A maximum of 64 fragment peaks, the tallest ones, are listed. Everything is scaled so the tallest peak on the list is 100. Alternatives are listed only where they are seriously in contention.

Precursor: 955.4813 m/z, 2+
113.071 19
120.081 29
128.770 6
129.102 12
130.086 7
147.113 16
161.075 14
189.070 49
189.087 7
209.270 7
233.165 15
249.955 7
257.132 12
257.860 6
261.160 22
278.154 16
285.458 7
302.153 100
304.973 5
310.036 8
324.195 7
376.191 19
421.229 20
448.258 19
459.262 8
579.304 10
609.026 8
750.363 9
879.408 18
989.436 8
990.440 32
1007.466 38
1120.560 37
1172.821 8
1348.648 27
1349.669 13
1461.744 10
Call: GMLFLDLIQEGNMGLMK
Posterior probability: 0.99
Modified residues: none; Calculated monoisotopic mass: 1908.9511 Da; Explained intensity: 73%; Bonds covered: 12 of 16; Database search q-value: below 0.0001; Protein's organism: Bacillus subtilis; Neutral mass: 1908.948 Da
Identified fragments: 147.113 is y1 | 278.154 is y2 | 448.258 is y4 | 579.304 is y5 | 750.363 is y7 | 879.408 is y8 | 1007.466 is y9 | 1120.560 is y10 | 1348.648 is y12 | 1461.744 is y13 | 189.070 is b2 | 302.153 is b3 | 129.102 is y1-H2O | 130.086 is y1-NH3 | 990.440 is y9-NH3 | 161.075 is a2 | 233.165 is int LF-CO | 261.160 is int LF | 120.081 is imm F

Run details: Taxon: Bacillus subtilis subsp. subtilis str. 168. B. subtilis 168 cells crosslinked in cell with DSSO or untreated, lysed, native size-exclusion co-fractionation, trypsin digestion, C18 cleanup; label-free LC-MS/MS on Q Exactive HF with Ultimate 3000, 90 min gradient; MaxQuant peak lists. Experimental condition: strain: 168. Protease used: trypsin.